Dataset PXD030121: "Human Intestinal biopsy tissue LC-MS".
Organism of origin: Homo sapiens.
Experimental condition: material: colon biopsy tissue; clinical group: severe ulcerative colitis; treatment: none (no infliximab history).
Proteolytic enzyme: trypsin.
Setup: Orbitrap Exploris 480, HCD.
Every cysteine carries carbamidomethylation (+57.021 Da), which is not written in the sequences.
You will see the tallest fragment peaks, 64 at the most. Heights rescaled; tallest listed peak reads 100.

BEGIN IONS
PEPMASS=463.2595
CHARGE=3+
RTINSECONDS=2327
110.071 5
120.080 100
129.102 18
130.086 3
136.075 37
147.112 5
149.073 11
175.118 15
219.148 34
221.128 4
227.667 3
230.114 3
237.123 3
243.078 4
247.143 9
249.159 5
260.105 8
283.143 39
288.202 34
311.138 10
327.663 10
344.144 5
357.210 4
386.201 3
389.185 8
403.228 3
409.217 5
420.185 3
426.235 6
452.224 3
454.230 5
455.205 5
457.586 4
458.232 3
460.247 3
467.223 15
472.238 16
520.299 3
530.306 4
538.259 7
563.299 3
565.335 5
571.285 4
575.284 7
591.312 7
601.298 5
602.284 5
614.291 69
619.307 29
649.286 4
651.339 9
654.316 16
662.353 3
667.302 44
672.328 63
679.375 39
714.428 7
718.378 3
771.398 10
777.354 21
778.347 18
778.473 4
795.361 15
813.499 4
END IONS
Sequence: KGYPEVALHFVK
Certainty: 0.90
Chemical formula: C67H102N16O16
Matched intensity: 23%
Protein match: Coatomer subunit alpha (COPA, P53621)
Position in protein: 632-643
Taxon: Homo sapiens
Neutral mass: 1386.757 Da
Order taken from the database: K1-Y3, P4-E5, A7-L8, H9-V11
Annotated peaks: 110.071 is H immonium | 120.080 is F immonium | 129.102 is y1-H2O | 130.086 is y1-NH3 | 136.075 is Y immonium | 147.112 is y1 | 457.586 is p-NH3^3+ | 520.299 is y9^2+ | 530.306 is y4 | 575.284 is b5 | 714.428 is y6 | 813.499 is y7